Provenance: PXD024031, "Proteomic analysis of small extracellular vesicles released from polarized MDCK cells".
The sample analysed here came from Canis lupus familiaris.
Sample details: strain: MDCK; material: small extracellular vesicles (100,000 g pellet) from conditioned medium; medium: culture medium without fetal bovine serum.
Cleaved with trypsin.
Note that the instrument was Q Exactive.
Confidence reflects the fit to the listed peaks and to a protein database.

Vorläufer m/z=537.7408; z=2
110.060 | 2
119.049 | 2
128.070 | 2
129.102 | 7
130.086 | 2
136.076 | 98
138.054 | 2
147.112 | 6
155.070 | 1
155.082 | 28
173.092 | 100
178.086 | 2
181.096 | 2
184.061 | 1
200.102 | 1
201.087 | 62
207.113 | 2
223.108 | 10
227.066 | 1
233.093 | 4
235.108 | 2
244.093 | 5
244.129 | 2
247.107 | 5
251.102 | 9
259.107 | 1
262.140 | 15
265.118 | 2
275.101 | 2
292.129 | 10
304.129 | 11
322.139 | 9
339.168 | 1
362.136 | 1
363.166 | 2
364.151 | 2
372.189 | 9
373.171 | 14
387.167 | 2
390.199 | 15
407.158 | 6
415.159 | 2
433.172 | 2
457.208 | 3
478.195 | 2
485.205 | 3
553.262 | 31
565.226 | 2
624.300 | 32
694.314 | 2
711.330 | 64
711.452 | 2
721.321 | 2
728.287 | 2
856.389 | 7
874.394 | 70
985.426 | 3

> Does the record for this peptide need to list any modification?
No, nothing to report.

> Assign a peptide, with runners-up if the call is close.
AEYSAYQDK
Match confidence: 99%

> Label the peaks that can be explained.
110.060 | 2 none
119.049 | 2 none
128.070 | 2 none
129.102 | 7 y1-18
130.086 | 2 y1-17
136.076 | 98 Imm-Y
138.054 | 2 none
147.112 | 6 y1
155.070 | 1 none
155.082 | 28 none
173.092 | 100 a2
178.086 | 2 none
181.096 | 2 none
184.061 | 1 none
200.102 | 1 none
201.087 | 62 b2
207.113 | 2 int(AY-28)
223.108 | 10 int(YS-28)
227.066 | 1 none
233.093 | 4 int(YS-18)
235.108 | 2 int(AY)
244.093 | 5 int(QD)
244.129 | 2 y2-18
247.107 | 5 none
251.102 | 9 int(YS)
259.107 | 1 none
262.140 | 15 y2
265.118 | 2 none
275.101 | 2 none
292.129 | 10 int(YQ)
304.129 | 11 int(YSA-18)
322.139 | 9 int(YSA)
339.168 | 1 none
362.136 | 1 none
363.166 | 2 int(AYQ)
364.151 | 2 b3
372.189 | 9 y3-18
373.171 | 14 y3-17
387.167 | 2 none
390.199 | 15 y3
407.158 | 6 int(YQD)
415.159 | 2 none
433.172 | 2 b4-18
457.208 | 3 none
478.195 | 2 int(AYQD)
485.205 | 3 int(YSAY)
553.262 | 31 y4
565.226 | 2 none
624.300 | 32 y5
694.314 | 2 none
711.330 | 64 y6
711.452 | 2 none
721.321 | 2 none
728.287 | 2 none
856.389 | 7 y7-18
874.394 | 70 y7
985.426 | 3 y8-18

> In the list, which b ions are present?
b2 and b3.

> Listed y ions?
y1, y2, y3, y4, y5, y6 and y7.

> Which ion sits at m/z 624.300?
The m/z 624.300 peak is y5, meaning the last 5 residues (AYQDK), charge 1+.